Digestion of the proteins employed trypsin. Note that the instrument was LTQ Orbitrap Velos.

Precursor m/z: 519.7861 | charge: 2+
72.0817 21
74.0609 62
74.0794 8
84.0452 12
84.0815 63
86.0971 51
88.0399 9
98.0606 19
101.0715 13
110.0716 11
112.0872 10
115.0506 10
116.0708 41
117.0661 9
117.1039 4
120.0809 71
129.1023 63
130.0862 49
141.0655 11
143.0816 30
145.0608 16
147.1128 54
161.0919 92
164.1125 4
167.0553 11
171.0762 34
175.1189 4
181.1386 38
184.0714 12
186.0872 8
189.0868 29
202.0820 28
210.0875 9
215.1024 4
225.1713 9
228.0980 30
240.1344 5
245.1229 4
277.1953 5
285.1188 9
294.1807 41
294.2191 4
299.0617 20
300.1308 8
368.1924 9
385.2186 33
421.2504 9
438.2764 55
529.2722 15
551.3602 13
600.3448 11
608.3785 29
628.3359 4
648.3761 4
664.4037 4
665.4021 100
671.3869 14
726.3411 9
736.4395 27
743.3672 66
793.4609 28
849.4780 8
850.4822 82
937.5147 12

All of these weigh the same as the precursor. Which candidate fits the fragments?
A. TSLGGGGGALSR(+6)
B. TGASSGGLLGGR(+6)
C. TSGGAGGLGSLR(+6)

The answer is C.

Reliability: 99%
Peak labels:
  181.1386 y1
  294.2191 y2
  438.2764 y4
  551.3602 y5
  608.3785 y6
  665.4021 y7
  736.4395 y8
  793.4609 y9
  850.4822 y10
  937.5147 y11
  189.0868 b2
  164.1125 y1-17
  277.1953 y2-17
  421.2504 y4-17
  648.3761 y7-17
  171.0762 b2-18
  228.0980 b3-18
  285.1188 b4-18
  74.0609 a1
  161.0919 a2
  115.0506 int(GG)
  117.0661 int(SG-28)
  145.0608 int(SG)
  184.0714 int(SGG-18)
  186.0872 int(GGA)
  202.0820 int(SGG)
  86.0971 immonium L/I